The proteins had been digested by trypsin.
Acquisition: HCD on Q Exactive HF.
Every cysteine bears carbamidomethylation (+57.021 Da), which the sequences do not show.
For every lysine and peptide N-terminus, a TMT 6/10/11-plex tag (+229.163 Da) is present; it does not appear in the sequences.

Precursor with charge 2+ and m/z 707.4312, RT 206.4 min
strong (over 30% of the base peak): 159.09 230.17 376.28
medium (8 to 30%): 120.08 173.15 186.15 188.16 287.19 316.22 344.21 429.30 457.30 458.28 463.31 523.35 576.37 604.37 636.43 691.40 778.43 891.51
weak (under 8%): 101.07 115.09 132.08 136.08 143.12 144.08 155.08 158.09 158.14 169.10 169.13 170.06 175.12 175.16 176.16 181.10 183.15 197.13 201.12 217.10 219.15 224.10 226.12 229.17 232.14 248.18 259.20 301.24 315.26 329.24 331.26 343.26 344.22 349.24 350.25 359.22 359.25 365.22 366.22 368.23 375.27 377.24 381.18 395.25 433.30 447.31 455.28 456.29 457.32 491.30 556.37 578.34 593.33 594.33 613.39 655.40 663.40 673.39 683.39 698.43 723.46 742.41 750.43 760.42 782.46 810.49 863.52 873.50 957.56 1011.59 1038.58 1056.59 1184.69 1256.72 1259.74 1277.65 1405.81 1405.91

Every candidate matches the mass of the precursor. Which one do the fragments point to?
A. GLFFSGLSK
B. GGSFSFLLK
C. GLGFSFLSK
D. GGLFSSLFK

Which one? D, GGLFSSLFK. Tally of matched b and y ions: 4 for A, 4 for B, 10 for C and 14 for D.

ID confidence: very strong
Fragment assignments: y1 at 376.28 | y2 at 523.35 | y3 at 636.43 | y4 at 723.46 | y5 at 810.49 | y6 at 957.56 | b1 at 287.19 | b2 at 344.21 | b3 at 457.30 | b4 at 604.37 | b5 at 691.40 | b6 at 778.43 | b7 at 891.51 | b8 at 1038.58 | y1-NH3 at 359.25 | b5-H2O at 673.39 | b6-H2O at 760.42 | b7-H2O at 873.50 | a1 at 259.20 | a2 at 316.22 | a3 at 429.30 | a4 at 576.37 | a5 at 663.40 | a6 at 750.43 | a7 at 863.52 | precursor-H2O^2 at 698.43 | internal SL at 201.12 | F immonium at 120.08 | intact tag at 230.17